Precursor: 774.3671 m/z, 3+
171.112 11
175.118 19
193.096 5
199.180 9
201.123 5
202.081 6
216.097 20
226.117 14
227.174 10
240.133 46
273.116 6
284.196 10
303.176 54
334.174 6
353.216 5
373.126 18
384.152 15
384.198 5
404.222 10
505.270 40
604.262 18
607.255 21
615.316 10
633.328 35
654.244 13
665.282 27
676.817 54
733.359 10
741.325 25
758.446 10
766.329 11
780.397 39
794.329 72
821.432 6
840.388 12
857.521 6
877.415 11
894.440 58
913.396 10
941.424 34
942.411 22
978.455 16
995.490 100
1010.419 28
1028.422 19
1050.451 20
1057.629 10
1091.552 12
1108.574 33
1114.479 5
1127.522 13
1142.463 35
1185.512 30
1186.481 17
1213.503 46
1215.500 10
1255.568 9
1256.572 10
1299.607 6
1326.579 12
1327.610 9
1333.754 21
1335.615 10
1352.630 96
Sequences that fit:
- DRYTEEFSNALTNFQTTQR | 99%
Theoretical neutral mass: 2320.0720 Da | Precursor mass error: +3.2 ppm | Share of listed intensity explained: 56% | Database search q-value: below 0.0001 | Precursor neutral mass: 2320.079 Da | Order not shown by the fragments: D1-E5, F7-S8
Fragment annotation: 175.12 = y1; 202.08 = internal SN; 216.10 = internal TN; 273.12 = internal SNA; 303.18 = y2; 404.22 = y3; 505.27 = y4; 607.26 = b10²⁺; 615.32 = y5-H2O; 633.33 = y5; 665.28 = b5; 766.33 = a6; 780.40 = y6; 794.33 = b6; 877.42 = y7-NH3; 894.44 = y7; 978.46 = y8-NH3; 995.49 = y8; 1010.42 = b8-H2O; 1028.42 = b8; 1091.55 = y9-NH3; 1108.57 = y9; 1114.48 = a9; 1142.46 = b9; 1185.51 = a10; 1213.50 = b10; 1326.58 = b11

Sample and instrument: The sample under study is from Mytilus edulis. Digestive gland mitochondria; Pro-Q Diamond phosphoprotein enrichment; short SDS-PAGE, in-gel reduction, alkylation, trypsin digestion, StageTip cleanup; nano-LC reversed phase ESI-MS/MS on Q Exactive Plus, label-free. Experimental condition: material: digestive gland mitochondria; extract: phosphoprotein enrichment; treatment: normoxic control. The proteins were cleaved with trypsin.